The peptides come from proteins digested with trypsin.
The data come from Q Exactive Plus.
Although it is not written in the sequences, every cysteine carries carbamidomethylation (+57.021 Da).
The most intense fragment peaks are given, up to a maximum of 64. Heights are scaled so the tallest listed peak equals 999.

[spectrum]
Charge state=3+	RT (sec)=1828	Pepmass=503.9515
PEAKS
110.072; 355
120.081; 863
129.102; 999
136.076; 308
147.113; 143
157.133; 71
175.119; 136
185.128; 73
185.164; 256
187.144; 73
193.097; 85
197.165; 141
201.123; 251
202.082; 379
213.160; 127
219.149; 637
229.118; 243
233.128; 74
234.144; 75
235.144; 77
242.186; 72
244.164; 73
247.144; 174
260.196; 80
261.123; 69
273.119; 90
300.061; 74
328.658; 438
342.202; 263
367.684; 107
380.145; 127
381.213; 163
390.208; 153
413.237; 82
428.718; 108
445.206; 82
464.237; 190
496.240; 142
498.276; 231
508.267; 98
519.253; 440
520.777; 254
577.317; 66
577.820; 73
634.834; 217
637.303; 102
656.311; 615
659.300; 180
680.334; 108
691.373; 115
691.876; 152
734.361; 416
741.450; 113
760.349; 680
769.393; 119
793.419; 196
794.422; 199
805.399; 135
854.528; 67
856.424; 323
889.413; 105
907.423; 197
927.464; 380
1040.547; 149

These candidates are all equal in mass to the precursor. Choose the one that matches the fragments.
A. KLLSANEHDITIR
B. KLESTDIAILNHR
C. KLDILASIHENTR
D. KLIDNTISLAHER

C
The counts of b and y ions that match are 4 for A, 4 for B, 18 for C and 7 for D.

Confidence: 99%
Assigned peaks: {"y5": 656.311, "y4": 519.253, "y5(2+)": 328.658, "y8": 927.464, "imm. H": 110.072, "y7": 856.424, "int. LDI": 342.202, "y9(2+)": 520.777, "parent-NH3(3+)": 498.276, "y11(2+)": 634.834, "y8(2+)": 464.237, "y3": 390.208, "y12(2+) isotope": 691.876, "y9": 1040.547, "y1": 175.119, "y6": 769.393, "y12(2+)": 691.373, "b7": 741.450, "y7(2+)": 428.718, "int. DILA": 413.237, "y10(2+) isotope": 577.820, "b2": 242.186, "b8": 854.528, "y10(2+)": 577.317}